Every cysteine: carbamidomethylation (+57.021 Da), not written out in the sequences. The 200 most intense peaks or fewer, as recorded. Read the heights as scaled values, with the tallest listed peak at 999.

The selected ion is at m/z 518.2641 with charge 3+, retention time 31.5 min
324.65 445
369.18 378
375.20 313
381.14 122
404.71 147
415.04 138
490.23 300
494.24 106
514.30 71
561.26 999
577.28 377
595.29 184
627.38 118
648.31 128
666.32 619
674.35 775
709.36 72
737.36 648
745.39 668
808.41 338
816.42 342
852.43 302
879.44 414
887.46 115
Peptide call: HAGDLTAAAALADEAR [very high, 99%]
Modifications: none
Elemental formula: C64H105N21O24
Calculated mass: 1551.7641 Da
Intensity explained: 91%
Precursor neutral mass: 1551.770 Da
Residues whose order the peaks leave open: H1-L5, E14-R16
Labelled peaks:
375.20,y3
490.23,y4
561.26,y5
674.35,y6
745.39,y7
816.42,y8
887.46,y9
494.24,b5
595.29,b6
666.32,b7
737.36,b8
369.18,b8++
808.41,b9
404.71,b9++
879.44,b10
577.28,b6-H2O
648.31,b7-H2O
324.65,b7-H2O++
709.36,a8

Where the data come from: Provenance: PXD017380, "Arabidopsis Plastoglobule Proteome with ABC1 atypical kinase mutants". Species sampled: Arabidopsis thaliana. Sample conditions: strain: Col-0; time: 2.5 weeks growth; medium: soil, 16 hour photoperiod. The digestion used trypsin. Instrument of acquisition: Q Exactive.